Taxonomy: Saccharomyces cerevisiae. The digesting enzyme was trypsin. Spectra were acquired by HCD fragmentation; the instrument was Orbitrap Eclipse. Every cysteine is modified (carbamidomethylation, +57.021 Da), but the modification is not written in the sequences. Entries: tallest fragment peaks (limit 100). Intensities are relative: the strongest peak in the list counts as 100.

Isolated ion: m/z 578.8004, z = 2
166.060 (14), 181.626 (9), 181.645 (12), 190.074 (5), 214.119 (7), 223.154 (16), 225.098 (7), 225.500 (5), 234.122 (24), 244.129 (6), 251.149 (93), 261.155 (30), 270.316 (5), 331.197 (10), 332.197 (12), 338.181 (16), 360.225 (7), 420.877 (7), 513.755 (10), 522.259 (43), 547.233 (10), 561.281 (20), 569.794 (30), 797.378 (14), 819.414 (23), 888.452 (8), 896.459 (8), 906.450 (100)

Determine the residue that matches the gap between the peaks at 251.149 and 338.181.
The observed gap, 87.032, agrees with the residue mass of serine (S), 87.032.

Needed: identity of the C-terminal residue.
Lysine (K).

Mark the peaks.
y2 at 261.155, y3 at 360.225, y8 at 819.414, y9 at 906.450, y10++ at 522.259, b2 at 251.149, b3 at 338.181, b8 at 797.378, y2-NH3 at 244.129, a2 at 223.154, p-H2O++ at 569.794, internal-VN at 214.119, internal-HS at 225.098

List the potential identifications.
1. LHSTSEAAVNK (confidence 0.99)